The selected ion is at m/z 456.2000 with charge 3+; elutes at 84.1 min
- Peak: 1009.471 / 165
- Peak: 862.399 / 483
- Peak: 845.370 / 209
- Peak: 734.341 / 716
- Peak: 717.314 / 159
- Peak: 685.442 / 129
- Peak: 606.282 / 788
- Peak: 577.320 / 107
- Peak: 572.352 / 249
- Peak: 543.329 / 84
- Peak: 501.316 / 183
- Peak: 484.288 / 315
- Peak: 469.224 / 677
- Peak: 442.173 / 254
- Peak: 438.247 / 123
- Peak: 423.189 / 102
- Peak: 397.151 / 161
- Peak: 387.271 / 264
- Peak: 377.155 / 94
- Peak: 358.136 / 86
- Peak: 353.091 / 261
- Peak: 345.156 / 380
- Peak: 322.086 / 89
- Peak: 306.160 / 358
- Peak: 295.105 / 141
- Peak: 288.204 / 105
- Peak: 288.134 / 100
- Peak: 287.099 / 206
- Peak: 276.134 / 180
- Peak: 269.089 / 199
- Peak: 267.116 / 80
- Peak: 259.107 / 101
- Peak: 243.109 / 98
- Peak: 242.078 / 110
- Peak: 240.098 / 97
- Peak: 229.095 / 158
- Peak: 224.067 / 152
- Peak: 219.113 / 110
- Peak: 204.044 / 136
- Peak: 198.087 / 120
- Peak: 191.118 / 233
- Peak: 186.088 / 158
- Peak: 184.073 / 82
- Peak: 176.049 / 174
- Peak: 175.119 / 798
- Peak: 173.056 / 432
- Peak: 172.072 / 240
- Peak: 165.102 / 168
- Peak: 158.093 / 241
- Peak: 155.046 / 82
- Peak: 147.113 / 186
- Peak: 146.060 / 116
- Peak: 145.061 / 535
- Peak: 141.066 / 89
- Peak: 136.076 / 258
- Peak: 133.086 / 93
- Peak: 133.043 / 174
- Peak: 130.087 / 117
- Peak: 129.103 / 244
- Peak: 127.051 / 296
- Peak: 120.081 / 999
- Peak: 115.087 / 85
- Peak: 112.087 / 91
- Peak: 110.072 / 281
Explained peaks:
| m/z | ion |
|---|---|
| 110.072 | imm(H) |
| 112.087 | imm(R-NH3) |
| 120.081 | imm(F) |
| 136.076 | imm(Y) |
| 145.061 | a(2) |
| 155.046 | b(2)-H2O |
| 158.093 | y(1)-NH3 |
| 172.072 | int. GN |
| 173.056 | b(2) |
| 175.119 | y(1) |
| 186.088 | int. NA |
| 191.118 | int. AF-CO |
| 219.113 | int. AF |
| 243.109 | int. GNA |
| 259.107 | a(3) |
| 269.089 | b(3)-H2O |
| 276.134 | int. FQ |
| 287.099 | b(3) |
| 306.160 | y(2) |
| 358.136 | b(4) |
| 423.189 | y(6)-NH3^2+ |
| 469.224 | y(3) |
| 606.282 | y(4) |
| 717.314 | y(5)-NH3 |
| 734.341 | y(5) |
| 845.370 | y(6)-NH3 |
| 862.399 | y(6) |
| 1009.471 | y(7) |
Leading candidate: N[Deamidated]GNAFQQHYMR, 0.65; alternatively NGN[Deamidated]AFQQHYMR, 0.25
The fragments leave the site open.
Protein match: Pogo transposable element with ZNF domain (POGZ, Q7Z3K3)
Observed mass: 1365.578 Da

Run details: Biological source: Homo sapiens. Peptides were generated by digestion with trypsin. Peptide fragmentation: HCD.